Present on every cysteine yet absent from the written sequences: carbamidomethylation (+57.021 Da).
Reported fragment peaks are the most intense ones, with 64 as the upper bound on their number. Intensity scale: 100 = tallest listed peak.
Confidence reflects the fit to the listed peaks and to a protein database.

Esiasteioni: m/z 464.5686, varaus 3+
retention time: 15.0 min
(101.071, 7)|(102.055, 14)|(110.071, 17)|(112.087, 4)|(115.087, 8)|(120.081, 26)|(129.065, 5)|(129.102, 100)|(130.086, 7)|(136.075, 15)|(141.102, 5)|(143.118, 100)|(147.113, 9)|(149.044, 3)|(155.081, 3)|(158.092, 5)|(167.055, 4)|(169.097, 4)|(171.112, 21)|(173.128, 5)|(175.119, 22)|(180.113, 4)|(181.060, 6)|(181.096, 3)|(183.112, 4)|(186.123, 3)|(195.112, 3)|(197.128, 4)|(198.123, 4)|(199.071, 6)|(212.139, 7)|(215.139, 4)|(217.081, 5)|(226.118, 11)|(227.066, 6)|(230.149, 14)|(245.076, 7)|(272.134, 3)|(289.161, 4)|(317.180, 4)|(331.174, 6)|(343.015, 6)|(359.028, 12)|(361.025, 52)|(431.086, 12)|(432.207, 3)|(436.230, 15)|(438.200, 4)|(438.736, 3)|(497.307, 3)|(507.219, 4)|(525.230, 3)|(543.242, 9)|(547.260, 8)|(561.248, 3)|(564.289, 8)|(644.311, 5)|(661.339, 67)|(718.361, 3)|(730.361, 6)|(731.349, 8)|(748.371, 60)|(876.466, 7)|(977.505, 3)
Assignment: GLEDTKSPQFNR (99%)
Chemical formula: C59H94N18O21
Calculated mass: 1390.6841 Da
Mass error: -0.1 ppm
Matched intensity: 59%
Neutral mass: 1390.684 Da
Residues whose order the peaks leave open: G1-L2, E3-D4
Fragment matches:
(101.071, 7) immonium Q|(102.055, 14) immonium E|(110.071, 17) ?|(112.087, 4) immonium R-NH3|(115.087, 8) ?|(120.081, 26) immonium F|(129.065, 5) ?|(129.102, 100) ?|(130.086, 7) ?|(136.075, 15) ?|(141.102, 5) ?|(143.118, 100) a2|(147.113, 9) ?|(149.044, 3) ?|(155.081, 3) ?|(158.092, 5) y1-NH3|(167.055, 4) ?|(169.097, 4) ?|(171.112, 21) b2|(173.128, 5) ?|(175.119, 22) y1|(180.113, 4) ?|(181.060, 6) ?|(181.096, 3) ?|(183.112, 4) ?|(186.123, 3) ?|(195.112, 3) ?|(197.128, 4) ?|(198.123, 4) internal PQ-CO|(199.071, 6) internal DT-H2O|(212.139, 7) internal TK-H2O|(215.139, 4) ?|(217.081, 5) internal DT|(226.118, 11) internal PQ|(227.066, 6) internal ED-H2O|(230.149, 14) internal TK|(245.076, 7) internal ED|(272.134, 3) y2-NH3|(289.161, 4) y2|(317.180, 4) internal TKS|(331.174, 6) y5++|(343.015, 6) ?|(359.028, 12) ?|(361.025, 52) ?|(431.086, 12) ?|(432.207, 3) internal DTKS|(436.230, 15) y3|(438.200, 4) ?|(438.736, 3) y7++|(497.307, 3) ?|(507.219, 4) ?|(525.230, 3) ?|(543.242, 9) ?|(547.260, 8) y4-NH3|(561.248, 3) ?|(564.289, 8) y4|(644.311, 5) y5-NH3|(661.339, 67) y5|(718.361, 3) ?|(730.361, 6) y6-H2O|(731.349, 8) b7|(748.371, 60) y6|(876.466, 7) y7|(977.505, 3) y8

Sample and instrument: The sample was sourced from Homo sapiens. The digest was prepared with trypsin. The fragments were produced by HCD.